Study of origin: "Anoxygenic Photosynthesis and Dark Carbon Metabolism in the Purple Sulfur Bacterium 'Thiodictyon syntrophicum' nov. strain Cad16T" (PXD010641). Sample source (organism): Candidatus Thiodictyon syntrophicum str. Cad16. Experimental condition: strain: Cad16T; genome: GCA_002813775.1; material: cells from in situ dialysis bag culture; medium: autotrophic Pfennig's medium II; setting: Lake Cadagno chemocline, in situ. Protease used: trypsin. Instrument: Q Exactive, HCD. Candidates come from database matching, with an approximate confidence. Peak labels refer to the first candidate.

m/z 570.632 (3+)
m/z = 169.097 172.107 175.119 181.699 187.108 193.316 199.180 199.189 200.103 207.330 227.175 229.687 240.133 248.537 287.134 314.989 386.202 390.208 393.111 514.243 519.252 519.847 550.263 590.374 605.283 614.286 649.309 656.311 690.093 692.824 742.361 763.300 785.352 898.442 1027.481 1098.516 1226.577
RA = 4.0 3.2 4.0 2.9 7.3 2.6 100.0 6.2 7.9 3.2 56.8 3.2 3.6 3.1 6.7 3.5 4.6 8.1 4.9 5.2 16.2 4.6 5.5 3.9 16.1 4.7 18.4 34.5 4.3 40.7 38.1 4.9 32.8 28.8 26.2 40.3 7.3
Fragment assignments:
175.119  y1
390.208  y3
519.252  y4
656.311  y5
785.352  y6
898.442  y7
1027.481  y8
514.243  y8²⁺
1098.516  y9
1226.577  y10
649.309  y11²⁺
692.824  y12²⁺
742.361  y13²⁺
227.175  b2
605.283  y10-NH3²⁺
199.180  a2
169.097  internal-VS-H2O
172.107  internal-AQ-CO
187.108  internal-VS
200.103  internal-AQ
287.134  internal-SAQ
386.202  internal-VSAQ
Match: LIVSAQAEIEHETNR
Confidence in the match: high
Lower-ranked matches: none
Mods: none; Calculated monoisotopic mass: 1708.8744 Da; Bond coverage: 12 of 14; Protein: ATP synthase subunit b (atpF, A0A2K8UG84); Position in protein: 101-115; Protein's organism: Candidatus Thiodictyon; Measured neutral mass: 1708.874 Da